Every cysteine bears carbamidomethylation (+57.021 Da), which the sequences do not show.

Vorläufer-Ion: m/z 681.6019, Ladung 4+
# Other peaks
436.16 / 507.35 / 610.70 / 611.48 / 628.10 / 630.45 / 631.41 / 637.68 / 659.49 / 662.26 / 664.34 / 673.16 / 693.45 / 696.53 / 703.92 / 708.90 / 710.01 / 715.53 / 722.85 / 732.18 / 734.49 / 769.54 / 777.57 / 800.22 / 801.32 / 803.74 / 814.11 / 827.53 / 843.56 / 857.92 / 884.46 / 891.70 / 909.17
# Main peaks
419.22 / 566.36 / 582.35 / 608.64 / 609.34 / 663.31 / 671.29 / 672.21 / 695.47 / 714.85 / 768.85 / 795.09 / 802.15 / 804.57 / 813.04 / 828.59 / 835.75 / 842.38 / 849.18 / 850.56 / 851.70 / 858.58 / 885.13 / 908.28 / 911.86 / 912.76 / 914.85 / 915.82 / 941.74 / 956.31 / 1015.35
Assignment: QDKEPLKPNPDLSYAANFLYMLR, 0.50 / QDKEPIKPNPDLSYAANFLYMLR, 0.50
I/L variants: identical fragment masses.
Peak identities (best match): 419.22 y3, 582.35 y4, 631.41 y10 2+, 695.47 y5, 696.53 y5 iso1, 842.38 y6, 843.56 y6 iso1, 849.18 b15 2+, 884.46 b16 2+, 941.74 b17 2+, 956.31 y7, 1015.35 b18 2+

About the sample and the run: The sample comes from Staphylococcus aureus subsp. aureus str. Newman. Digestion of the proteins employed trypsin. Fragmentation was carried out by CID. Fragments were measured at unit resolution, so match them within 0.5 m/z.